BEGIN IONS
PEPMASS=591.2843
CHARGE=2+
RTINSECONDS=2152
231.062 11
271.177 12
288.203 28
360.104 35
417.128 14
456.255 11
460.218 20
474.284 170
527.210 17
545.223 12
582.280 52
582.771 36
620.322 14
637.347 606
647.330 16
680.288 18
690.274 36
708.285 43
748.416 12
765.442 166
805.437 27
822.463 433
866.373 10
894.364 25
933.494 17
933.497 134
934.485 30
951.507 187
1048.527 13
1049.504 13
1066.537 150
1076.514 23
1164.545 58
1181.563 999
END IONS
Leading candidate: DDEGKYWLR - firm, 99%
Elemental formula: C53H76N14O17
Monoisotopic mass: 1180.5513 Da
Intensity explained: 92%
Bonds covered: 7 of 8
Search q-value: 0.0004
Protein: T9SS C-terminal target domain-containing protein (D1632_04965, A0A3M7LFJ5)
Species: Chryseobacterium nematophagum
Termini: one end was not made by the enzyme
Peak labels:
y2: 288.203
y3: 474.284
y4: 637.347
y5: 765.442
y6: 822.463
y7: 951.507
y8: 1066.537
b2: 231.062
b3: 360.104
b4: 417.128
b5: 545.223
b6: 708.285
b7: 894.364
y2-NH3: 271.177
y4-NH3: 620.322
y5-NH3: 748.416
y6-NH3: 805.437
y7-H2O: 933.494
y7-NH3: 934.485
y8-H2O: 1048.527
y8-NH3: 1049.504
b5-H2O: 527.210
b6-H2O: 690.274
a6: 680.288
a7: 866.373
precursor-H2O(2+): 582.280
precursor-NH3(2+): 582.771
precursor: 1181.563

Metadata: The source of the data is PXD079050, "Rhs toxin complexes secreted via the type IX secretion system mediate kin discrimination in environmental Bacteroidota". Origin (species): Chryseobacterium nematophagum. Experimental condition: material: culture supernatant (secreted proteins); genotype: wild type; time: overnight culture; extract: TCA precipitation. Digestion was done with trypsin. Mass spectrometer used: timsTOF HT.